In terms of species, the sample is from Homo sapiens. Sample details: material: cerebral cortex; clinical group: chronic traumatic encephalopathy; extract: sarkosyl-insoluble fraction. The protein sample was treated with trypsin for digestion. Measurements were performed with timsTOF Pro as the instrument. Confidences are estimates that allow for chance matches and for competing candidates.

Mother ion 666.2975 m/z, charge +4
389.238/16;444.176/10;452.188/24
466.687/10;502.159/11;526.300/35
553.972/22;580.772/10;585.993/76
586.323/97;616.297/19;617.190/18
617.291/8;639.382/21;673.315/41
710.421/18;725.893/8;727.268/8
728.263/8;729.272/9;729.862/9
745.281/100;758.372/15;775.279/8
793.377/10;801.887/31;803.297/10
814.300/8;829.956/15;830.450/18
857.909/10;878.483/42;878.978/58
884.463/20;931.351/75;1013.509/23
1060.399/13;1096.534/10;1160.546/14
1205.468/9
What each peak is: 745.281 [b6], 931.351 [b7], 673.315 [y11^2+], 526.300 [y4], 801.887 [y14^2+], 1013.509 [y8], 639.382 [y5], 884.463 [y7], 616.297 [y10^2+], 617.190 [PDC[Propionamide]DD internal], 710.421 [y6], 389.238 [y3], 758.372 [y13^2+], 1160.546 [y9], 1060.399 [b8], 502.159 [PDC[Propionamide]D internal], 580.772 [y9^2+], 857.909 [y15-17^2+], 793.377 [y14-17^2+], 729.862 [y12^2+], 728.263 [b6-17], 727.268 [b6-18]
Assignment: KPDC[Propionamide]DDWESGLNAM[Oxidation]EC[Propionamide]ALHLEK
Match probability: 0.99
Not ruled out: none found
Molecular formula: C111H172N30O40S3; Mass error: +3.7 ppm; Bond coverage: 14 of 21; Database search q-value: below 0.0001; Observed mass: 2661.161 Da